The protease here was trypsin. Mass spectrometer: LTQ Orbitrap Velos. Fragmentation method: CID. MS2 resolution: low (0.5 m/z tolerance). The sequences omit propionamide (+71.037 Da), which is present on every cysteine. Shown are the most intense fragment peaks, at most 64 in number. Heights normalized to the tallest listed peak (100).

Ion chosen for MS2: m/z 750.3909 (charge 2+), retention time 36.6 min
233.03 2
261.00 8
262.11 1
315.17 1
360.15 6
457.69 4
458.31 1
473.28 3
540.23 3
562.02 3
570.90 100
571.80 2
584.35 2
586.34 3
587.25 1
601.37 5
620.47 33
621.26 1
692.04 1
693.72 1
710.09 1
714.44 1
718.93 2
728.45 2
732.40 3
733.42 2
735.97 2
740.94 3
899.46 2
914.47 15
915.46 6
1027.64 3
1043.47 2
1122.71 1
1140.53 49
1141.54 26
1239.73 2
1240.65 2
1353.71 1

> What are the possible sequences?
IFVPEPTDQPTQK
P(correct): 99%
Competing matches: n/a

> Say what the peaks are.
| m/z | ion |
|---|---|
| 233.03 | a2+ |
| 360.15 | b3+ |
| 457.69 | y8++ |
| 473.28 | y4+ |
| 562.02 | y10-H2O++ |
| 570.90 | y10++ |
| 584.35 | y5-NH3+ |
| 586.34 | b5+ |
| 587.25 | b5+ M+1 |
| 601.37 | y5+ |
| 620.47 | y11++ |
| 899.46 | b8+ |
| 914.47 | y8+ |
| 915.46 | y8+ M+1 |
| 1027.64 | b9+ |
| 1140.53 | y10+ |
| 1141.54 | y10+ M+1 |
| 1353.71 | b12+ |